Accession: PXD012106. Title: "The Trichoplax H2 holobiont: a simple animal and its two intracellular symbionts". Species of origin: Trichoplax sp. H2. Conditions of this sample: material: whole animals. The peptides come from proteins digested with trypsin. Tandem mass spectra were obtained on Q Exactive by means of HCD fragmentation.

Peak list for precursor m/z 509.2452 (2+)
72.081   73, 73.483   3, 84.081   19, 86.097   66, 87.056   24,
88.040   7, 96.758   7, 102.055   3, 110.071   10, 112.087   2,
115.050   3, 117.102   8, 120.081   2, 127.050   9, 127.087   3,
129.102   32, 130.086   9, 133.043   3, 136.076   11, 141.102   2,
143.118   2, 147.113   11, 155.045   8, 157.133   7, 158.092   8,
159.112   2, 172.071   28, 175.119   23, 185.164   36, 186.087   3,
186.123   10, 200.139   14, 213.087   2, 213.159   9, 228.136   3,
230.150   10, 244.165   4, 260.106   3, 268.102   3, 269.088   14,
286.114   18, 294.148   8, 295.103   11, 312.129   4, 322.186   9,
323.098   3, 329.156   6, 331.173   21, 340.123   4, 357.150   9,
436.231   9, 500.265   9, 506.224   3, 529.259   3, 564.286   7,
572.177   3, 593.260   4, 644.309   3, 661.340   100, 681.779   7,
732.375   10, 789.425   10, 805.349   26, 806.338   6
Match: GNNAPQNFR, probability 0.99
Mods: none
Calculated monoisotopic mass: 1016.4788 Da
Mass error: -2.9 ppm
Share of listed intensity explained: 39%
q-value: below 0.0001
From protein: DM10 domain-containing protein (TRIADDRAFT_51403, B3RIX3)
Observed mass: 1016.476 Da
Peak identities: {"y5": 661.340, "b2": 172.071, "imm(N)": 87.056, "y1": 175.119, "y5^2": 331.173, "b3": 286.114, "b3-NH3": 269.088, "y6": 732.375, "b4": 357.150, "y3": 436.231, "y2": 322.186, "b2-NH3": 155.045, "y1-NH3": 158.092, "y4": 564.286, "a4": 329.156, "b4-NH3": 340.123, "b3-H2O": 268.102, "y5-NH3": 644.309, "imm(F)": 120.081, "imm(R-NH3)": 112.087}